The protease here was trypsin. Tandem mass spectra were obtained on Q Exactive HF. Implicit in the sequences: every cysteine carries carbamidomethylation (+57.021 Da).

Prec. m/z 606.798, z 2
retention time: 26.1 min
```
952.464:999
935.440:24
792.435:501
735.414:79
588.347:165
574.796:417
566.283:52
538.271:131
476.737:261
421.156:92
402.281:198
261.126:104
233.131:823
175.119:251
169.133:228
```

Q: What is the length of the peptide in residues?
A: 10 residues in total.

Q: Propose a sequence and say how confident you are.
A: {"M[+15.9949]ICGFADKVR": "confident"}

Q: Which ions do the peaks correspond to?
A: 952.464 y8, 233.131 a2, 792.435 y7, 574.796 prec-CH4SO++, 476.737 y8++, 175.119 y1, 402.281 y3, 588.347 y5, 261.126 b2, 421.156 b3, 735.414 y6, 935.440 y8-NH3

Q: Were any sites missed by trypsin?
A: 1 skipped, after K8.

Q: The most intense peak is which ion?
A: The peak at m/z 952.464 comes from y8, that is, the last 8 residues (CGFADKVR), charge 1+.